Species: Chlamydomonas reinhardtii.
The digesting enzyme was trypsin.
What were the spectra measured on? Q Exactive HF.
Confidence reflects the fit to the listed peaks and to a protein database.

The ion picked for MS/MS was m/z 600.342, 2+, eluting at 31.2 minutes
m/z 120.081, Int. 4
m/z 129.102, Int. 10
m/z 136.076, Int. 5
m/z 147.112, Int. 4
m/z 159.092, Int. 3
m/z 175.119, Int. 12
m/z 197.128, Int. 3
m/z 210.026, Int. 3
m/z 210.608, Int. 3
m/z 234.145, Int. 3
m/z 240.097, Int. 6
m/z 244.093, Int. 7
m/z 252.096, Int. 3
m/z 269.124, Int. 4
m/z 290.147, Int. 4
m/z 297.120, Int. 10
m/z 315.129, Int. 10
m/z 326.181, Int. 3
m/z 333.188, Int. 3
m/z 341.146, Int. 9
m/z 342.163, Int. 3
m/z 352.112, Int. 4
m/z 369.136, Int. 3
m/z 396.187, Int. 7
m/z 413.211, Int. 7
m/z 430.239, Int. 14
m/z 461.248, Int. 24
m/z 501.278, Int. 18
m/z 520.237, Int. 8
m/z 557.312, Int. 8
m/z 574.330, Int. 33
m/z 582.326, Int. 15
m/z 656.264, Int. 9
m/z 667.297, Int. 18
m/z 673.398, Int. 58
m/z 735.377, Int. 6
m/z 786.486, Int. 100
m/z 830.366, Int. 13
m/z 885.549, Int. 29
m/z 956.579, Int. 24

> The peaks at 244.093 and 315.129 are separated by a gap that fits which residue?
The observed gap, 71.036, agrees with the residue mass of alanine (A), 71.037.

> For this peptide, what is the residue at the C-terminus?
It is arginine (R).

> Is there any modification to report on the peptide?
No modifications to list.

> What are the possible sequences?
ENAVLVLGATGR (0.99)

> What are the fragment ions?
175.119 -> y1 | 333.188 -> y3 | 461.248 -> y5 | 574.330 -> y6 | 673.398 -> y7 | 786.486 -> y8 | 885.549 -> y9 | 956.579 -> y10 | 244.093 -> b2 | 315.129 -> b3 | 297.120 -> b3-H2O | 396.187 -> b4-H2O

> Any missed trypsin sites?
None were missed.

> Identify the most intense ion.
Peak m/z 786.486 -> y8: the last 8 residues (LVLGATGR), charge 1+.